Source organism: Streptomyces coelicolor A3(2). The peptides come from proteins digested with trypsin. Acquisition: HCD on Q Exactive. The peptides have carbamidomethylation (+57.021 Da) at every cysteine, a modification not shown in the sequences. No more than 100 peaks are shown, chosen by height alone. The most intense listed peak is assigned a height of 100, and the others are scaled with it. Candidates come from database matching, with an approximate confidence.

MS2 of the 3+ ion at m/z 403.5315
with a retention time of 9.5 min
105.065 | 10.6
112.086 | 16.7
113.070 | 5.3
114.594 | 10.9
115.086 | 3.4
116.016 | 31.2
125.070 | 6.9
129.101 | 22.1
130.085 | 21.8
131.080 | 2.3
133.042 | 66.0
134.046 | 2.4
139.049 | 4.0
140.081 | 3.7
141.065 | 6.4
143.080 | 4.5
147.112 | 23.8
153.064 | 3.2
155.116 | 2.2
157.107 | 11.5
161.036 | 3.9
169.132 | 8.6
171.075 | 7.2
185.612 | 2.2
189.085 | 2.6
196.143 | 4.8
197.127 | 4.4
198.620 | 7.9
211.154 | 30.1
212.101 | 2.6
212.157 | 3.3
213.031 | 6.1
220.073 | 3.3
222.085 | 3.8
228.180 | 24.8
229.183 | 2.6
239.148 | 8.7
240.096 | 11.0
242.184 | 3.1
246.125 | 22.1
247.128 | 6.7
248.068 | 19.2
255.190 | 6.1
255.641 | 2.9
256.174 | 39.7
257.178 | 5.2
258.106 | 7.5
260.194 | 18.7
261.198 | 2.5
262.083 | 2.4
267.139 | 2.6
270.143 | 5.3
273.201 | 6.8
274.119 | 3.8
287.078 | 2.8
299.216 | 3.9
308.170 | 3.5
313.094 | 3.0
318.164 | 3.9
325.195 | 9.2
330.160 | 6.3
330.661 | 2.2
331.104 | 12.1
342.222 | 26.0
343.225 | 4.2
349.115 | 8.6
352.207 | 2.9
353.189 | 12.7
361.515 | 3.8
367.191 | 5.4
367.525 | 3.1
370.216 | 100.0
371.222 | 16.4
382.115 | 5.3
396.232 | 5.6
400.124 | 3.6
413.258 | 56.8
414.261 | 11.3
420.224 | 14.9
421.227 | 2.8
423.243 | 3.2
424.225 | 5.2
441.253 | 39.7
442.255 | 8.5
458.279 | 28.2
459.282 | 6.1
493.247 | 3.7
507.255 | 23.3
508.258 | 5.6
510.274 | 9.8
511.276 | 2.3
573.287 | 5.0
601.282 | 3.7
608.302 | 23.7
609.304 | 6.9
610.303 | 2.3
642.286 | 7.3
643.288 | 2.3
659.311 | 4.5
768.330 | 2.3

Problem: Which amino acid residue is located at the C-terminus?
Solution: K, that is, lysine.

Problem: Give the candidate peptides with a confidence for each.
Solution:
#1 RVNACTSCIK: near certain

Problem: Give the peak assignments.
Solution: imm(R-NH3) 112.086; y1-H2O 129.101; y1-NH3 130.085; imm(C(cam)) 133.042; imm(C(cam)) M+1 134.046; y1 147.112; b3^2 185.612; a2 228.180; a2 M+1 229.183; b2-NH3 239.148; y2-H2O 242.184; b2 256.174; b2 M+1 257.178; y2 260.194; y2 M+1 261.198; internal CTS-H2O 331.104; a3 342.222; a3 M+1 343.225; internal CTS 349.115; b3-H2O 352.207; b3-NH3 353.189; b3 370.216; b3 M+1 371.222; a4 413.258; a4 M+1 414.261; y3 420.224; y3 M+1 421.227; b4-H2O 423.243; b4-NH3 424.225; b4 441.253; b4 M+1 442.255; y4 507.255; y4 M+1 508.258; a5 573.287; b5 601.282; y5 608.302; y5 M+1 609.304; y5 M+2 610.303; y6 768.330

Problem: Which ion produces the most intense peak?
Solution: m/z: 370.216 | Ion: b3 | Description: the first 3 residues (RVN), charge 1+

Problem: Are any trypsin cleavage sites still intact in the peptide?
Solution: 1 missed, following R1.

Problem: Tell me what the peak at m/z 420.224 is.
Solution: Ion y3 is the peak at m/z 420.224: the last 3 residues (CIK), charge 1+.

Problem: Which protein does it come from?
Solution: Large ribosomal subunit protein bL28A (rpmB1, Q9ZBR5), residues 46 to 55.